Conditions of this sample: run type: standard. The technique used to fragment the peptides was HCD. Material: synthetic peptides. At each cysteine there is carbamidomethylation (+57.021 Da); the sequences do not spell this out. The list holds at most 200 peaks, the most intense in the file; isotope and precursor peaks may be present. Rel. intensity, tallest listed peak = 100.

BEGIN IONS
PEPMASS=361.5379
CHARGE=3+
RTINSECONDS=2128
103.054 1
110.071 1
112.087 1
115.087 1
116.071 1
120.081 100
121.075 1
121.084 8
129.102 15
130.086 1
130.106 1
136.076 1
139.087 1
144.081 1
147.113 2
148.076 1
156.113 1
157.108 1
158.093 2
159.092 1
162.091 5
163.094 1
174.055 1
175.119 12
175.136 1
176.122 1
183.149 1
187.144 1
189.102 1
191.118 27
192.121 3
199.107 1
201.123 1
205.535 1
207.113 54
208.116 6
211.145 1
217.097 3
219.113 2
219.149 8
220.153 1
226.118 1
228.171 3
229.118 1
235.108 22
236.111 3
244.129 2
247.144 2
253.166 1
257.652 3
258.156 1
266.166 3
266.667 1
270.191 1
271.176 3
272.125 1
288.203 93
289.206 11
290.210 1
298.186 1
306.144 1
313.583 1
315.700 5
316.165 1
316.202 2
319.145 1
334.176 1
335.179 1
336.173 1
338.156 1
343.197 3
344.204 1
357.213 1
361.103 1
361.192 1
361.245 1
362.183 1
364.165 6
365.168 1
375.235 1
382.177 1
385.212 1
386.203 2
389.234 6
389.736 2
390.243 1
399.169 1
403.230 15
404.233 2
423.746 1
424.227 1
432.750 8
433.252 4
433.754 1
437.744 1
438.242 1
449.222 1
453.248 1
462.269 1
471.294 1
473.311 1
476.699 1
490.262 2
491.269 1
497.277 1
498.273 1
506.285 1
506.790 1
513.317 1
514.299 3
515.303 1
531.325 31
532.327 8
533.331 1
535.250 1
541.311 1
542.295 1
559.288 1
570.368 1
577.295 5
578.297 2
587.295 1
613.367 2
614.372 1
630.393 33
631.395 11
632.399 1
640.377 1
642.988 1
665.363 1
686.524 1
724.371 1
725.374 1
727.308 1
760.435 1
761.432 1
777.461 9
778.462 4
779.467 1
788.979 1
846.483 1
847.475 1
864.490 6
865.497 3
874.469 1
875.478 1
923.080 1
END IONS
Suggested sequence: AFSFVKDLR (99%)
Modifications: none
Mass error: -0.1 ppm
Peak labels: imm R-NH3 112.087, imm F 120.081, imm F isotope 121.084, y1-H2O+ 157.108, y1-NH3+ 158.093, y1+ 175.119, y1+ isotope 176.122, a2+ 191.118, a2+ isotope 192.121, int(DL-CO) 201.123, int(FS-CO) 207.113, int(FS-CO) isotope 208.116, int(FS-H2O) 217.097, b2+ 219.113, int(FV-CO) 219.149, int(FV-CO) isotope 220.153, int(VK) 228.171, int(DL) 229.118, int(FS) 235.108, int(FS) isotope 236.111, int(KD) 244.129, int(FV) 247.144, y4-NH3++ 257.652, y4-NH3++ isotope 258.156, y4++ 266.166, y4++ isotope 266.667, y2-H2O+ 270.191, y2-NH3+ 271.176, y2+ 288.203, y2+ isotope 289.206, y2+ 2nd isotope 290.210, b3+ 306.144, y5++ 315.700, int(SFV-H2O) 316.165, y5++ isotope 316.202, int(SFV) 334.176, int(SFV) isotope 335.179, int(VKD) 343.197, int(VKD) isotope 344.204, int(KDL) 357.213, int(FSF-H2O) 364.165, int(FSF-H2O) isotope 365.168, int(FSF) 382.177, y3-NH3+ 386.203, y6++ 389.234, y6++ isotope 389.736, y3+ 403.230, y3+ isotope 404.233, y7-H2O++ 423.746, y7++ 432.750, y7++ isotope 433.252, y7++ 2nd isotope 433.754, int(SFVK) 462.269, int(FVKD) 490.262, int(FVKD) isotope 491.269, y8-H2O++ 497.277, y8++ 506.285, y8++ isotope 506.790, y4-H2O+ 513.317, y4-NH3+ 514.299, y4-NH3+ isotope 515.303, y4+ 531.325, y4+ isotope 532.327, y4+ 2nd isotope 533.331, y5-NH3+ 613.367, y5-NH3+ isotope 614.372, y5+ 630.393, y5+ isotope 631.395, y5+ 2nd isotope 632.399, y6-NH3+ 760.435, y6-NH3+ isotope 761.432, y6+ 777.461, y6+ isotope 778.462, y6+ 2nd isotope 779.467, y7-H2O+ 846.483, y7+ 864.490, y7+ isotope 865.497